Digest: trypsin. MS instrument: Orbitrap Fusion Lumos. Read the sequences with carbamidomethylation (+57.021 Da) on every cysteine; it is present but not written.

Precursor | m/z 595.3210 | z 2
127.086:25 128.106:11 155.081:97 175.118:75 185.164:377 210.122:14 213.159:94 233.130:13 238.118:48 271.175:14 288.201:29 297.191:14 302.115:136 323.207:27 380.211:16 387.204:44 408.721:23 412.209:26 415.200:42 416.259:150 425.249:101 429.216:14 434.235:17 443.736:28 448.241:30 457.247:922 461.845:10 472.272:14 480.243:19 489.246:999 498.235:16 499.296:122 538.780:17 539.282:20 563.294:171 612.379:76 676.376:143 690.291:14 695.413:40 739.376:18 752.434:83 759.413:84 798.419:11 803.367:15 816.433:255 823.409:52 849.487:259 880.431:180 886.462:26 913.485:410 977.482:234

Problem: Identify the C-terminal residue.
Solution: Residue: arginine (R).

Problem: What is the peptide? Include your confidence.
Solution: IVPGM(ox)IM(ox)GALR [secure, 99%]

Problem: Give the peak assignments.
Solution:
489.246  y9^2
457.247  y9-64^2
913.485  y9-64
185.164  a2
816.433  y8-64
977.482  y9
880.431  y8
563.294  y5
416.259  y4
676.376  y6
302.115  internal PGM(ox)
499.296  y5-64
155.081  internal PG
213.159  b2
759.413  y7-64
612.379  y6-64
175.118  y1
823.409  y7
415.200  internal PGM(ox)I
288.201  y2
412.209  y7^2
127.086  internal PG-28
539.282  y10^2 isotope
538.780  y10^2
380.211  y7-64^2
271.175  y2-17

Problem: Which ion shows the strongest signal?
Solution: What appears at m/z 489.246 is y9^2, namely the last 9 residues (PGMIMGALR), charge 2+.

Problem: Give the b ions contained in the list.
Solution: b2.

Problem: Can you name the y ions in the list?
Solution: y1, y2, y4, y5, y6, y7, y8, y9 and y10.

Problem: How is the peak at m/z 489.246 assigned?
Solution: For m/z 489.246, the assignment is y9^2: the last 9 residues (PGMIMGALR), charge 2+.